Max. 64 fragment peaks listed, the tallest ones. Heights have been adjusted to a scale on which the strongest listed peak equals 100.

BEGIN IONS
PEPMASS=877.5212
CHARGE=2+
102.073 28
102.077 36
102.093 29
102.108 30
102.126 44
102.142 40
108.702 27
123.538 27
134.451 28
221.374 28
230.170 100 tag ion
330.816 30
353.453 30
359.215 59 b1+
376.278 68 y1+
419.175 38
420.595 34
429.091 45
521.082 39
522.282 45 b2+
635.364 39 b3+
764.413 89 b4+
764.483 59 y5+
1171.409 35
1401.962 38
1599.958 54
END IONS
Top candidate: (+229.16)-EYIEIITSSIK(+229.16) 99%
Modifications: a TMT 6/10/11-plex tag on the N-terminus and a TMT 6/10/11-plex tag on K11
Theoretical neutral mass: 1753.0279 Da
Error: -0.0 ppm
Explained intensity: 41%
Bond coverage: 6 of 10
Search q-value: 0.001
Protein match: Protein BRICK1 (Brk1, A6IBT1)
Location: 20-30
Neutral mass: 1753.028 Da
Order not shown by the fragments: T7-I10

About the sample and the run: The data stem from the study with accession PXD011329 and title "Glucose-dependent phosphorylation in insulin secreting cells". Species: Rattus norvegicus. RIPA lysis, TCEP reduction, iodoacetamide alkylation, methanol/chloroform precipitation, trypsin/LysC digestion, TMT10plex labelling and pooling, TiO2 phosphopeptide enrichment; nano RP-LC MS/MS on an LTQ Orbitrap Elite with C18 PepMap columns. The sample: strain: INS-1E; material: cell lysate; medium: Krebs-Ringer bicarbonate HEPES buffer; multiplexed conditions: high glucose 16.7 mM and low glucose 2.5 mM at 5, 30 and 60 min. Protein cleavage by trypsin. The data come from LTQ Orbitrap Elite.